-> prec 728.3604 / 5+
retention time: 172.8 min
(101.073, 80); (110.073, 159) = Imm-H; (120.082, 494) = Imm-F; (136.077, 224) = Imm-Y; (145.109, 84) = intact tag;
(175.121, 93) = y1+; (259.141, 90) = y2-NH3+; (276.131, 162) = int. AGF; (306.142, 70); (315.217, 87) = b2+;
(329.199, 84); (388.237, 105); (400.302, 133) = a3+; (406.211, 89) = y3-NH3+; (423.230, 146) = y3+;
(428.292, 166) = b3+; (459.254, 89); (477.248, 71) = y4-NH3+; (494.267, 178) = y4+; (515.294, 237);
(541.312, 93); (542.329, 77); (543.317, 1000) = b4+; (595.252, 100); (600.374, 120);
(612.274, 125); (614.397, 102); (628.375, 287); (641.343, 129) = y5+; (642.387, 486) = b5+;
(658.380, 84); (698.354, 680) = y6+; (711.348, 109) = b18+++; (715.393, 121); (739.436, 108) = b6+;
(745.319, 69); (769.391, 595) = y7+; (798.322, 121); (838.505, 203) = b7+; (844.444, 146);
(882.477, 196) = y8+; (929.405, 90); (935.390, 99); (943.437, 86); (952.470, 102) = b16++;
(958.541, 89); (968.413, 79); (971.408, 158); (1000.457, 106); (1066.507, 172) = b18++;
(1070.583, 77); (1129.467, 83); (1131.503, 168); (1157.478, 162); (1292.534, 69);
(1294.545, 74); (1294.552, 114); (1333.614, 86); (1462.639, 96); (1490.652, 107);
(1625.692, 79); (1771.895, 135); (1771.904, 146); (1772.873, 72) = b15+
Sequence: (+144.10)-LGIDVPVHGEPERNDMVEYFGEQLAGFAFTR
Reliability: 0.99
Modifications: an iTRAQ 4-plex tag on the N-terminus | Elemental formula: C161[13C]3H245N42[15N]O49S | Calculated mass: 3636.7793 Da | Bonds covered: 16 of 30 | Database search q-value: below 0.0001 | Source protein: 5-methyltetrahydropteroyltriglutamate--homocysteine methyltransferase (metE, B5ELU7) | Location: 504-534 | Measured neutral mass: 3636.766 Da | Order not shown by the fragments: L1-G2, H8-D15, V17-E18, Y19-Q23, F29-T30

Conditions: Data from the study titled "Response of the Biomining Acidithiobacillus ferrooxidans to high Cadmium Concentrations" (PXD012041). The sample was taken from Acidithiobacillus ferrooxidans ATCC 53993. Sample conditions: strain: ATCC 53993; material: cells; itraq mix: control (114), adapted to 100 mM CdSO4 (115), 60 min shock in 75 mM CdSO4 (116). Proteolysis was carried out with trypsin. Instrument used: TripleTOF 5600.